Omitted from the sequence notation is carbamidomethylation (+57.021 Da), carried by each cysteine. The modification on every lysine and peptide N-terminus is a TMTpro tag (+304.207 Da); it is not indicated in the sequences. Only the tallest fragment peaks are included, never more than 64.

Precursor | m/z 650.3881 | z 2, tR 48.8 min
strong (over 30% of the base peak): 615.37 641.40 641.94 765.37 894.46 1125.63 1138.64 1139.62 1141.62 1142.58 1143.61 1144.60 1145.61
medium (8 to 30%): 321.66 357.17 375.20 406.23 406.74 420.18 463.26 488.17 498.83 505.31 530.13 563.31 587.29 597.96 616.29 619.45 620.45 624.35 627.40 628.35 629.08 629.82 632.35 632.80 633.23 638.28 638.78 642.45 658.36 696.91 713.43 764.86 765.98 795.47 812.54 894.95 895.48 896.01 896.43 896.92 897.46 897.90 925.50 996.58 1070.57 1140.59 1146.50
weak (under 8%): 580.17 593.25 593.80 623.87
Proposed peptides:
#1 TVHAVLAER | 99%
Chemical formula: C51[13C]7H99N15[15N]2O16
Calculated monoisotopic mass: 1298.7631 Da
Precursor mass error: -1.1 ppm
Matched intensity: 24%
Bond coverage: 8 of 8
Protein match: Ubiquinone biosynthesis monooxygenase UbiB (KY5_5313c, A0A291QF47)
Location: 105-113
Taxon: Streptomyces formicae
Order not shown by the fragments: none
Assignments:
357.17 y3-H2O or b4^2+
375.20 y3
406.23 b1
488.17 y4
505.31 b2
587.29 y5
624.35 b3-H2O
641.40 p-H2O^2+
658.36 y6
713.43 b4
795.47 y7
812.54 b5
894.46 y8
925.50 b6
996.58 b7
1125.63 b8

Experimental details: The sample derives from Streptomyces formicae. Sample details: material: whole-cell biomass; medium: SFM agar; time: 5 days growth. The proteins underwent trypsin digestion. Which instrument and fragmentation? Orbitrap Eclipse and CID. Fragment m/z values are accurate only to about 0.5.